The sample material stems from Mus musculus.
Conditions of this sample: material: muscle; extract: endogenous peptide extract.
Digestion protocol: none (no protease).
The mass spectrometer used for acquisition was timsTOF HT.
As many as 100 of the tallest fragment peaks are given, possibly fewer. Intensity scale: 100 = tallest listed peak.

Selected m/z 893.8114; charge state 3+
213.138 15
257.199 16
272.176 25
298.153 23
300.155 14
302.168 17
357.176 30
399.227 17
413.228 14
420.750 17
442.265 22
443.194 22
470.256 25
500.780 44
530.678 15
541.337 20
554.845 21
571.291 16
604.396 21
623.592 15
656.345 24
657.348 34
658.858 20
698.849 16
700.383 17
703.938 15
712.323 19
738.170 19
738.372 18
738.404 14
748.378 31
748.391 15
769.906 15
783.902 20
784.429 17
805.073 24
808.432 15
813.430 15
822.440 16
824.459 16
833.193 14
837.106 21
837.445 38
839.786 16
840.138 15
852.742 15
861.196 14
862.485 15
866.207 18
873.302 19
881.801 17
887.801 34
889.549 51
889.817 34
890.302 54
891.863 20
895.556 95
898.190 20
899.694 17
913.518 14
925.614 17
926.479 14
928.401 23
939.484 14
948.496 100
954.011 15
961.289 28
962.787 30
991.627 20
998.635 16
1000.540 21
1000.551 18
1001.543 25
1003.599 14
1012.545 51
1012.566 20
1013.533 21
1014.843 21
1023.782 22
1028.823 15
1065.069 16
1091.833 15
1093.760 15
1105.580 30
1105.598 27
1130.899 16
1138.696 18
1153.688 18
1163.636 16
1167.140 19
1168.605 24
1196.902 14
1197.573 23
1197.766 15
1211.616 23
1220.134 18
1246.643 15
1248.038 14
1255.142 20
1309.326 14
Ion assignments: 443.194 [y4], 571.291 [y5], 913.518 [y8], 1000.551 [y9], 500.780 [y9++], 657.348 [y12++], 948.496 [y17++], 1012.545 [y18++], 1105.580 [y19++], 813.430 [y21+++], 1255.142 [y22++], 837.106 [y22+++], 357.176 [b4], 470.256 [b5], 656.345 [b6], 784.429 [b7], 748.378 [b13++], 783.902 [b14++], 939.484 [y17-H2O++], 1246.643 [y22-NH3++], 1163.636 [b10-NH3], 1167.140 [b22-H2O++], 442.265 [a5], 887.801 [parent-H2O+++], 300.155 [ADL internal], 302.168 [IST internal], 837.445 [y22+++ iso1]
Top hit: AVADLWKPWLGEEAISTLKKGGFY - 99%
Chemical formula: C128H191N29O34
Monoisotopic mass: 2678.4108 Da
Error: +0.6 ppm
Intensity explained: 33%
Cleavages seen: 13 of 23
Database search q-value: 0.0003
Stretches of unproven order: A1-V2, P8-E12, T17-K19, G21-Y24